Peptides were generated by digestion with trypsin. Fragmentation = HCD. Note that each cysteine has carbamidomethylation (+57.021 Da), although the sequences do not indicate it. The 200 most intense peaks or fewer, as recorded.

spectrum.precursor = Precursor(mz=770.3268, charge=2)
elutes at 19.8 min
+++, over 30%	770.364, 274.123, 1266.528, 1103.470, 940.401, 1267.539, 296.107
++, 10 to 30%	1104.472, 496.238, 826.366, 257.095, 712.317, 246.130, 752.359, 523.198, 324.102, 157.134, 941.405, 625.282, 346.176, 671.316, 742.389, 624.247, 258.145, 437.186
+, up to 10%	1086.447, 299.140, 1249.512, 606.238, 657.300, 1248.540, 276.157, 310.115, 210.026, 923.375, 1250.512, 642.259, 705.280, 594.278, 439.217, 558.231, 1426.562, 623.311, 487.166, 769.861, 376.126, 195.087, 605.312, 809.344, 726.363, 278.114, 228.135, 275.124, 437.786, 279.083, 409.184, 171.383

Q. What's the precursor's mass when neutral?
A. 1538.639 Da, found by subtracting 1.00728 from the m/z and multiplying the difference by 2.

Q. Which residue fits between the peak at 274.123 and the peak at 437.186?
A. A gap of 163.063 fits tyrosine (Y), residue mass 163.063.

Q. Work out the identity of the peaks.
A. 246.130 [a2+], 258.145 [y2-H2O+], 274.123 [b2+], 275.124 [b2+ iso1], 276.157 [y2+], 278.114 [internal YN], 296.107 [internal CY-CO], 324.102 [internal CY], 409.184 [a3+], 437.186 [b3+], 439.217 [y3+], 487.166 [internal CYY], 496.238 [y4+], 625.282 [y5+], 705.280 [y11-NH3++], 712.317 [y6+], 809.344 [y7-NH3+], 826.366 [y7+], 923.375 [y8-NH3+], 940.401 [y8+], 941.405 [y8+ iso1], 1086.447 [y9-NH3+], 1103.470 [y9+], 1104.472 [y9+ iso1], 1248.540 [y10-H2O+], 1249.512 [y10-NH3+], 1250.512 [y10-NH3+ iso1], 1266.528 [y10+], 1267.539 [y10+ iso1], 1426.562 [y11+]

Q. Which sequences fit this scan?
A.
1) LCYYNNSEGYEK (very strong)

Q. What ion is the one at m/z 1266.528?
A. m/z 1266.528 is identified as y10+, representing the last 10 residues (YYNNSEGYEK), charge 1+.

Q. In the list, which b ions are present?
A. b2 and b3.